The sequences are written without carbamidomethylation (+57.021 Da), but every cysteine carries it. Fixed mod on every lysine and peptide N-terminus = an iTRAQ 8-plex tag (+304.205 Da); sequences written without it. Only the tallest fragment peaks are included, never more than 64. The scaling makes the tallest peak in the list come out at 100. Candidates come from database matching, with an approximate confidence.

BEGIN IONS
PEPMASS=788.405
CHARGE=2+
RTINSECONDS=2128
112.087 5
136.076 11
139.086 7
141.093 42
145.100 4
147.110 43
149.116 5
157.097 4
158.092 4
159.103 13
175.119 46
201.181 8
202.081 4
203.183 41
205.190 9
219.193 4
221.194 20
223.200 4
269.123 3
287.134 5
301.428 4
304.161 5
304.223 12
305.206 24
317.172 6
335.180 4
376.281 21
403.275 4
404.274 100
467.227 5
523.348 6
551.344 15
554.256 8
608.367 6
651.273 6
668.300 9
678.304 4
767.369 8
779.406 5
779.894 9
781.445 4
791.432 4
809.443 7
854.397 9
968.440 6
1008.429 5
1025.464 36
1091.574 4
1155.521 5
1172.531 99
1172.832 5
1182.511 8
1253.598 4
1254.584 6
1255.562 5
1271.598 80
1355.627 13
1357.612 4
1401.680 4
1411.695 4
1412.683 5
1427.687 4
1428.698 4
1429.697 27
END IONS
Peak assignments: 175.119 is y(1), 304.161 is y(2), 467.227 is y(3), 554.256 is y(4), 668.300 is y(5), 767.369 is y(6), 854.397 is y(7), 968.440 is y(8), 1025.464 is y(9), 1172.531 is y(10), 404.274 is b(1), 551.344 is b(2), 608.367 is b(3), 809.443 is b(5), 1401.680 is b(10), 158.092 is y(1)-NH3, 287.134 is y(2)-NH3, 651.273 is y(5)-NH3, 1008.429 is y(9)-NH3, 1155.521 is y(10)-NH3, 791.432 is b(5)-H2O, 1091.574 is b(8)-H2O, 376.281 is a(1), 523.348 is a(2), 781.445 is a(5), 779.406 is precursor-H2O++, 779.894 is precursor-NH3++, 202.081 is internal NS, 112.087 is R-NH3 immonium, 136.076 is Y immonium
Proposed peptide: VFGNSVNSYER (prob. 99%)
PTMs: only the fixed ones
Elemental formula: C62[13C]7H106N19[15N]O22
Theoretical neutral mass: 1574.7996 Da
Bond coverage: 10 of 10
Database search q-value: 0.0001
Peptide ends: one end was not made by the enzyme
Residues the ladder does not order: none

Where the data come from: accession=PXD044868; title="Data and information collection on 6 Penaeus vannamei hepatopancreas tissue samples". The specimen is from Penaeus vannamei. Recorded for this sample: material: hepatopancreas; treatment: white spot syndrome virus infection; time: 12 h post infection. The peptides result from digestion with trypsin. Spectra were acquired on Q Exactive HF.